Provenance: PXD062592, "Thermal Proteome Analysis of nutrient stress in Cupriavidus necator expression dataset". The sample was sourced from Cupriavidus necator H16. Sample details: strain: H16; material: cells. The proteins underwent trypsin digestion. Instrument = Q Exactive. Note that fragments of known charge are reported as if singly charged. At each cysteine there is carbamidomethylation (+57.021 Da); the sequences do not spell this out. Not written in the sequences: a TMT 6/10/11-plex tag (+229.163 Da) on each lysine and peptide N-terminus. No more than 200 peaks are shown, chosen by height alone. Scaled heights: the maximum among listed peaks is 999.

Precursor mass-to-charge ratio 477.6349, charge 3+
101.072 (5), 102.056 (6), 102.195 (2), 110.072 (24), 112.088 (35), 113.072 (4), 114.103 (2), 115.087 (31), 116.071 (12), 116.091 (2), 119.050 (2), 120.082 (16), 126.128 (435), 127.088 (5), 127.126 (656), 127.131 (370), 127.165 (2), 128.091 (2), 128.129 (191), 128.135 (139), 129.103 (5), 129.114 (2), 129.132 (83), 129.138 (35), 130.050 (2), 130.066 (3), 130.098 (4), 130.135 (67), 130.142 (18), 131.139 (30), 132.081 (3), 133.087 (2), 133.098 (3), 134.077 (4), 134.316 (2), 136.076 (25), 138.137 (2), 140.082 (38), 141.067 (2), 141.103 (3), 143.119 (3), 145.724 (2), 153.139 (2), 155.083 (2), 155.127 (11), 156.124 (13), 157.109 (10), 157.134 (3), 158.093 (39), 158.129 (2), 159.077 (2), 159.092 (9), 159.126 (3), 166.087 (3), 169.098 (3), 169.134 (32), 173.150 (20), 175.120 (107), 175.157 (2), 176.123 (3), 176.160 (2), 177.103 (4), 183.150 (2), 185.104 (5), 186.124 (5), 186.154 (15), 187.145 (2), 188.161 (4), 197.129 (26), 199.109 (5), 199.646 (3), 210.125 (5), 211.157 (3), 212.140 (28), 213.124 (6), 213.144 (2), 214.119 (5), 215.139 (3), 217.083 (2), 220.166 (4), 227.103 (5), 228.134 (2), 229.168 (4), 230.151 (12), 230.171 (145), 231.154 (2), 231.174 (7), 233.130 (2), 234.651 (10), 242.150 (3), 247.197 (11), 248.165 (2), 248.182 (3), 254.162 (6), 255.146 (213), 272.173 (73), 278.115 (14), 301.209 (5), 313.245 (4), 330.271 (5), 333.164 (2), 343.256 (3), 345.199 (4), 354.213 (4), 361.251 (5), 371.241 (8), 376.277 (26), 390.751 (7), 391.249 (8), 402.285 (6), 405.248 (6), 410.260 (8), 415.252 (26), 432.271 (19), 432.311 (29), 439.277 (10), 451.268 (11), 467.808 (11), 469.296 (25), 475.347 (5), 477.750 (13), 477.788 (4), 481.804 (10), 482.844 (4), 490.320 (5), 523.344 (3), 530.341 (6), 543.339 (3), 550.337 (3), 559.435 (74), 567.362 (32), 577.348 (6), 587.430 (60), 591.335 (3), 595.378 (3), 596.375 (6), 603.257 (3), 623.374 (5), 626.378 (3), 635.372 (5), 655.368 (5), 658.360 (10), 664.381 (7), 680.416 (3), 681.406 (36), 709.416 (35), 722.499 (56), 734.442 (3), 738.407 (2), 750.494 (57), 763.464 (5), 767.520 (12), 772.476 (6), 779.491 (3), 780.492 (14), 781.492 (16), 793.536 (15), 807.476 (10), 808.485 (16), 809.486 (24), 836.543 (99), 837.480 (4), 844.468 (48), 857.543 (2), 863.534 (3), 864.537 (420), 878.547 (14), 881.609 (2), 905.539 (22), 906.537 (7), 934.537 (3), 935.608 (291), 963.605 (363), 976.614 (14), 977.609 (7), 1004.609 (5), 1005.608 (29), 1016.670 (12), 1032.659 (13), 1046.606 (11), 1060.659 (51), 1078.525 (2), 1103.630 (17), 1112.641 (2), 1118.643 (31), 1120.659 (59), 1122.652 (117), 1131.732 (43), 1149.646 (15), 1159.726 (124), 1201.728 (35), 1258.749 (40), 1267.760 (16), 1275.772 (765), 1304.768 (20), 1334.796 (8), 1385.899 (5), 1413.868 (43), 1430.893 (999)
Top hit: KYNVPVPR
How sure: 99%
Mods: only the fixed ones; Monoisotopic mass: 1429.8811 Da; Mass error: +1.2 ppm; Explained intensity: 71%; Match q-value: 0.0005; Protein match: Succinate--CoA ligase [ADP-forming] subunit beta (sucC, Q0KE75)
Labelled peaks:
  112.088 R-NH3 immonium
  126.128 reporter ion
  127.126 reporter ion
  127.131 reporter ion
  128.129 reporter ion
  128.135 reporter ion
  129.114 R immonium
  129.132 reporter ion
  129.138 reporter ion
  130.135 reporter ion
  130.142 reporter ion
  131.139 reporter ion
  136.076 Y immonium
  157.109 y1-H2O
  158.093 y1-NH3
  175.120 y1
  176.123 y1 isotope
  186.124 y3^2+
  230.171 intact tag
  231.174 intact tag isotope
  234.651 y4^2+
  254.162 y2-H2O
  255.146 y2-NH3
  272.173 y2
  354.213 y3-NH3
  371.241 y3
  451.268 y4-NH3
  550.337 y5-NH3
  559.435 a1
  567.362 y5
  587.430 b1
  664.381 y6-NH3
  681.406 y6
  722.499 a2
  750.494 b2
  836.543 a3
  844.468 y7
  864.537 b3
  935.608 a4
  963.605 b4
  1032.659 a5
  1060.659 b5
  1131.732 a6
  1159.726 b6
  1430.893 parent